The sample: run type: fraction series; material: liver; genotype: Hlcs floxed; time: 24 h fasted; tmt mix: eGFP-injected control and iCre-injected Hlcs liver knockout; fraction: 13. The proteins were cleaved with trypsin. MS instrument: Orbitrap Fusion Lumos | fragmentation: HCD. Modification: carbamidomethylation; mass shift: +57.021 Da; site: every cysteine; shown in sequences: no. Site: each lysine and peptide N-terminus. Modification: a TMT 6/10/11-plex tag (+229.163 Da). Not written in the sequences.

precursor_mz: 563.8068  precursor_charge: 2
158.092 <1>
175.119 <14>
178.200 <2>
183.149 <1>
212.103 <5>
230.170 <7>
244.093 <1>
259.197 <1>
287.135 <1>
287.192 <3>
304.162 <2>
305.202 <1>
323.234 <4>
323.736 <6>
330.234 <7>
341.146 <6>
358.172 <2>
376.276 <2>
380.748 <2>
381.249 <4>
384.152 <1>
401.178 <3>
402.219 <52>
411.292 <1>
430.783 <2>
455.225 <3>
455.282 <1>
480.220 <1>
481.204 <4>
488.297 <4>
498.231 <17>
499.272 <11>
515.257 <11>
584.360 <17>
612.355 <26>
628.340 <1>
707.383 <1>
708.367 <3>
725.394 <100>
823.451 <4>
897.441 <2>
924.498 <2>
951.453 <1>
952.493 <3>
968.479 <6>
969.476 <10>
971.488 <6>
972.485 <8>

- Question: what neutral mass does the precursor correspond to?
  It comes to 1125.599 Da, via (m/z − 1.00728) × 2.

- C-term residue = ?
  Residue: arginine (R).

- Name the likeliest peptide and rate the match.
  1) GDPIPNER (confident, 99%)

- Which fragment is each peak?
  175.119 → y1
304.162 → y2
515.257 → y4
628.340 → y5
725.394 → y6
287.192 → b1
402.219 → b2
499.272 → b3
612.355 → b4
823.451 → b6
952.493 → b7
158.092 → y1-NH3
287.135 → y2-NH3
401.178 → y3-NH3
498.231 → y4-NH3
707.383 → y6-H2O
708.367 → y6-NH3
259.197 → a1
584.360 → a4
924.498 → a7
212.103 → internal PN
244.093 → internal NE
341.146 → internal PNE
230.170 → cleaved tag